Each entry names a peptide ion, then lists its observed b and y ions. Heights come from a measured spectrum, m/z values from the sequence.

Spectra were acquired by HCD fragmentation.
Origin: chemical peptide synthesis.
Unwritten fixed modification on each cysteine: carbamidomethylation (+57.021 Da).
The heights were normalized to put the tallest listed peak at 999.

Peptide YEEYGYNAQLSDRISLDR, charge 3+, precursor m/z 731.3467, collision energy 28
<pre>
175.119 (126) y1
293.113 (332) b2
422.156 (170) b3
481.257 (45) y8(2+)
537.799 (37) y9(2+)
601.828 (39) y10(2+)
637.347 (87) y11(2+)
694.368 (228) y12(2+)
775.900 (229) y13(2+)
804.410 (830) y14(2+)
885.942 (717) y15(2+)
950.463 (999) y16(2+)
1014.985 (218) y17(2+)
</pre>

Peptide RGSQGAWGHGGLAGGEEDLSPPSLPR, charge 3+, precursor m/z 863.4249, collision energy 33
<pre>
175.119 (67) y1
272.172 (134) y2
285.174 (26) y5(2+)
301.162 (13) b3
333.700 (119) y6(2+)
377.216 (18) y7(2+)
385.256 (33) y3
429.220 (25) b4
469.223 (242) b9(2+)
472.288 (40) y4
486.242 (36) b5
497.734 (344) b10(2+)
526.244 (999) b11(2+)
557.279 (121) b6
582.786 (431) b12(2+)
618.305 (303) b13(2+)
646.816 (92) b14(2+)
666.393 (603) y6
675.327 (77) b15(2+)
739.848 (116) b16(2+)
743.358 (181) b7
753.425 (321) y7
800.380 (455) b8
804.369 (77) b17(2+)
861.883 (302) b18(2+)
866.509 (294) y8
894.947 (30) y18(2+)
918.425 (62) b19(2+)
937.439 (165) b9
961.941 (59) b20(2+)
981.536 (157) y9
994.460 (45) b10
1051.482 (36) b11
1110.579 (122) y10
1164.566 (34) b12
1235.603 (29) b13
1239.622 (59) y11
1296.643 (97) y12
1353.664 (307) y13
1424.702 (223) y14
1537.786 (34) y15
1594.807 (51) y16
1651.829 (82) y17
</pre>

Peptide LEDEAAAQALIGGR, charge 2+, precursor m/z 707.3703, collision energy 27
<pre>
175.119 (35) y1
232.140 (83) y2
243.134 (417) b2
289.162 (701) y3
358.161 (271) b3
402.246 (354) y4
464.272 (11) y10(2+)
487.203 (155) b4
515.330 (291) y5
528.793 (9) y11(2+)
558.241 (159) b5
586.367 (448) y6
629.278 (175) b6
650.828 (14) y13(2+)
700.315 (108) b7
714.426 (591) y7
785.463 (999) y8
828.373 (70) b8
856.500 (970) y9
899.411 (110) b9
927.537 (496) y10
1012.495 (85) b10
1056.580 (152) y11
1125.579 (48) b11
1171.607 (568) y12
1182.600 (9) b12
1300.649 (48) y13
</pre>

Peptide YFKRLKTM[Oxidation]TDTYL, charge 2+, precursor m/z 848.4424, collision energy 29
<pre>
295.165 (153) y2
311.139 (56) b2
396.213 (51) y3
542.802 (48) b8(2+)
593.326 (78) b9(2+)
595.335 (92) b4
650.840 (538) b10(2+)
693.376 (64) y11(2+)
701.363 (571) b11(2+)
708.419 (71) b5
766.911 (56) y12(2+)
782.895 (999) b12(2+)
836.514 (330) b6
937.562 (86) b7
1084.597 (86) b8
1257.651 (35) y10
1300.672 (114) b10
</pre>

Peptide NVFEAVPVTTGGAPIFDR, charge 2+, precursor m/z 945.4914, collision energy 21
<pre>
175.119 (17) y1
214.119 (30) b2
361.187 (23) b3
490.230 (50) b4
561.267 (282) b5
615.828 (29) y12(2+)
647.351 (69) y5
660.335 (454) b6
665.362 (22) y13(2+)
775.410 (26) y7
832.431 (80) y8
838.936 (59) y16(2+)
933.479 (31) y9
1034.526 (60) y10
1133.595 (22) y11
1230.648 (999) y12
1329.716 (64) y13
1400.753 (50) y14
1529.796 (30) y15
</pre>

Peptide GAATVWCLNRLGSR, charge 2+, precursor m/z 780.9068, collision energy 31
<pre>
129.066 (116) b2
175.119 (999) y1
200.103 (323) b3
301.151 (879) b4
319.172 (285) y3
400.219 (331) b5
432.257 (365) y4
488.261 (83) y8(2+)
581.301 (128) y9(2+)
630.835 (219) y10(2+)
681.359 (320) y11(2+)
716.878 (214) y12(2+)
859.413 (103) b8
975.515 (235) y8
1129.557 (276) b10
1161.595 (211) y9
1242.641 (132) b11
1386.695 (420) b13
</pre>

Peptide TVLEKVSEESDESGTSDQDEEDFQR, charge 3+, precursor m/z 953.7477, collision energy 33
<pre>
175.119 (484) y1
201.123 (802) b2
303.178 (319) y2
314.207 (303) b3
443.250 (275) b4
450.246 (777) y3
565.273 (668) y4
571.345 (118) b5
670.413 (527) b6
694.315 (510) y5
745.846 (63) b14(2+)
757.445 (177) b7
823.358 (860) y6
886.488 (102) b8
938.385 (999) y7
1015.531 (166) b9
1066.444 (549) y8
1102.563 (79) b10
1181.471 (661) y9
1217.590 (268) b11
1268.503 (948) y10
1346.632 (129) b12
1369.550 (286) y11
1426.572 (347) y12
1513.604 (183) y13
</pre>

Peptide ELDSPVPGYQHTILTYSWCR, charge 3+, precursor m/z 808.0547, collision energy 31
<pre>
175.119 (48) y1
243.134 (75) b2
335.150 (8) y2
358.161 (41) b3
445.193 (31) b4
521.229 (29) y3
542.246 (10) b5
608.261 (64) y4
641.314 (16) b6
732.856 (12) y11(2+)
771.324 (75) y5
814.388 (31) y12(2+)
842.899 (36) y13(2+)
872.372 (126) y6
891.425 (999) y14(2+)
940.959 (54) y15(2+)
985.456 (162) y7
989.486 (104) y16(2+)
1033.002 (57) y17(2+)
1090.515 (96) y18(2+)
1098.540 (82) y8
1199.588 (88) y9
1336.647 (69) y10
</pre>

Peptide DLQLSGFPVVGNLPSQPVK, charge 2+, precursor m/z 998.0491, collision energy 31
<pre>
147.113 (50) y1
229.118 (200) b2
246.181 (14) y2
343.234 (282) y3
357.177 (514) b3
470.261 (168) b4
470.267 (168) y9(2+)
557.293 (60) b5
558.325 (33) y5
614.314 (68) b6
617.861 (50) y12(2+)
655.377 (740) y6
691.396 (16) y13(2+)
761.383 (126) b7
768.461 (103) y7
858.436 (15) b8
882.504 (58) y8
939.526 (329) y9
940.536 (145) y18(2+)
957.504 (17) b9
1038.594 (167) y10
1056.572 (8) b10
1137.663 (43) y11
1234.715 (999) y12
1340.721 (9) b13
1381.784 (79) y13
1438.805 (136) y14
1525.837 (131) y15
1638.921 (36) y16
</pre>